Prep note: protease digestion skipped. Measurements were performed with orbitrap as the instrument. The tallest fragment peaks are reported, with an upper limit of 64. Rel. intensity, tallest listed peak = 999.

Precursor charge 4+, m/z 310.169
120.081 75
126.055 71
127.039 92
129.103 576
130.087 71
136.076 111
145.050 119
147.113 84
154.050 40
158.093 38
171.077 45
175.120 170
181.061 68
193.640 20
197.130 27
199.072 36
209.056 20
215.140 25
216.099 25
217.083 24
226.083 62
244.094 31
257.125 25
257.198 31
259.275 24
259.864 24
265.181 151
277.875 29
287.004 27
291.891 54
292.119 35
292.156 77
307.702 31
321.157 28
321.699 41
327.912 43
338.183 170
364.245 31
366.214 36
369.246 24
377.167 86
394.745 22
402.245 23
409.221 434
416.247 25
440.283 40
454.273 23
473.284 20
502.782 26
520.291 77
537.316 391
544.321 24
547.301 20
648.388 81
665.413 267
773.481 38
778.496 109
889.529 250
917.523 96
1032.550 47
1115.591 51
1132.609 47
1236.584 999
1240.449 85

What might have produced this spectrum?
SENELKKAYR
Estimated confidence: confident

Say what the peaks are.
| m/z | ion |
|---|---|
| 136.076 | immonium Y |
| 158.093 | y1-NH3 |
| 175.120 | y1 |
| 199.072 | b2-H2O |
| 217.083 | b2 |
| 321.157 | y2-NH3 |
| 338.183 | y2 |
| 409.221 | y3 |
| 454.273 | y7++ |
| 502.782 | y8-NH3++ |
| 520.291 | y4-NH3 |
| 537.316 | y4 |
| 648.388 | y5-NH3 |
| 665.413 | y5 |
| 778.496 | y6 |
| 889.529 | y7-H2O |
| 1132.609 | y9-H2O |